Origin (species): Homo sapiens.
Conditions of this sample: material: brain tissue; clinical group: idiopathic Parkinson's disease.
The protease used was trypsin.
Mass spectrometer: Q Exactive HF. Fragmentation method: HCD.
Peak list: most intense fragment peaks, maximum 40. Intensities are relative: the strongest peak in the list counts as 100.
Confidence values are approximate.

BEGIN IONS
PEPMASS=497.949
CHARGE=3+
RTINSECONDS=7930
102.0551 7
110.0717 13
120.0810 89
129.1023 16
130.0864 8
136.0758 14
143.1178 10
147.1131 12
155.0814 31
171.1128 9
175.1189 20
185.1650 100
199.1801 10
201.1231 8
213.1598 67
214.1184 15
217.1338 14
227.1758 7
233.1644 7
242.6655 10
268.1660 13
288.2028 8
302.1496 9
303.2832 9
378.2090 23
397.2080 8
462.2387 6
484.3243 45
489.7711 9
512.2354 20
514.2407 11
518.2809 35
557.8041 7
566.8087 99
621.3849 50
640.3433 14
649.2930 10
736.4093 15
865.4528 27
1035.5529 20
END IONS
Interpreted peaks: y1 +R (175.1189), y2 +L (288.2028), y4 +PV (484.3243), y4²⁺ (242.6655), y5 +H (621.3849), y6 +D (736.4093), y7 +E (865.4528), y8²⁺ +I (489.7711), y9 +G (1035.5529), y9²⁺ (518.2809), y10²⁺ +P (566.8087), y10³⁺ (378.2090), y11²⁺ +F (640.3433), b2 +VL (213.1598), y10-H2O²⁺ (557.8041), a2 (185.1650), internal-GI-CO (143.1178), internal-PG (155.0814), internal-GI (171.1128), internal-PGI (268.1660), internal-FPG (302.1496), internal-PGIE (397.2080), internal-PGIED (512.2354), internal-PGIEDH (649.2930), imm E (102.0551), imm H (110.0717), imm F (120.0810)
Proposed peptides:
1. VLFPGIEDHPVLR, secure, 99%
Modifications: none
Chemical formula: C70H110N18O18
Calculated mass: 1490.8245 Da
Explained intensity: 85%
Bond coverage: 10 of 12
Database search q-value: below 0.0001
Measured neutral mass: 1490.825 Da